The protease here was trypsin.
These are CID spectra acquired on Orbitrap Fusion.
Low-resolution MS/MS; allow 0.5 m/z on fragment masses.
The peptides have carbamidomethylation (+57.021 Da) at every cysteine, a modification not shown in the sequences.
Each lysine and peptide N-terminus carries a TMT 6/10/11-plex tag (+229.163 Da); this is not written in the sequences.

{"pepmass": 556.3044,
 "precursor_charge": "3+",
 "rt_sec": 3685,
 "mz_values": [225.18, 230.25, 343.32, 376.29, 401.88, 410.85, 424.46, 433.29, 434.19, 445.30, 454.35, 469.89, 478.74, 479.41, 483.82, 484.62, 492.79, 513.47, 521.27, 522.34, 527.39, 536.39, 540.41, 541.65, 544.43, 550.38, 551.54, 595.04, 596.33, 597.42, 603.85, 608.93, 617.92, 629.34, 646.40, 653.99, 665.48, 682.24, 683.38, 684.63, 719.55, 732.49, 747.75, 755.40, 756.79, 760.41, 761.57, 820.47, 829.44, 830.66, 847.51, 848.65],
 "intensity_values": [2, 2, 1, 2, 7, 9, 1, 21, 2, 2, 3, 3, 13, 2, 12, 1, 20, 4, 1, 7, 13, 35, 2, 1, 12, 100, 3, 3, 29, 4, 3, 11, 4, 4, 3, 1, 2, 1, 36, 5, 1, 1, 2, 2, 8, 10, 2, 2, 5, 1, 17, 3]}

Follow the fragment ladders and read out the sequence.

Neutral precursor mass: 1665.891 Da, from m/z 556.3044 at charge 3+.

The y series goes from the C-terminus, and its starting value is water plus a proton (19.018):
y1 376.29: +357.27 = K(+229.16)
y2 433.29: +57.00 = G
y3 596.33: +163.04 = Y
y4 683.38: +87.05 = S
y5 820.47: +137.09 = H
MH+ - last y ion: 846.43 = an unassigned stretch

b ladder, starting at 1.007 for a proton, read from the N-terminus:
b(n) 629.34: +628.33 = an unassigned stretch
b(n) 760.41: +131.07 = M
b(n) 847.51: +87.10 = S

What the steps support is {628.33}MSHSYGK; they leave the rest open.

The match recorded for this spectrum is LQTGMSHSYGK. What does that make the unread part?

628.33 Da is (+229.16)-LQTG, whose residues add up to 628.375.
Total: 1665.891 Da calculated, 1665.891 Da from the precursor.

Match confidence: 99%
Ions assigned:
550.38,p-H2O^3
683.38,y4
536.39,b8^2
596.33,y3
433.29,y2
492.79,b7^2
847.51,b6
527.39,b8-H2O^2
483.82,b7-H2O^2
544.43,a3
608.93,b9-H2O^2
760.41,b5
410.85,y5^2
829.44,b6-H2O
629.34,b4
617.92,b9^2
597.42,y3 13C
646.40,b10^2
848.65,b6 13C
376.29,y1
445.30,y6-H2O^2
434.19,y2 13C
761.57,b5 13C
820.47,y5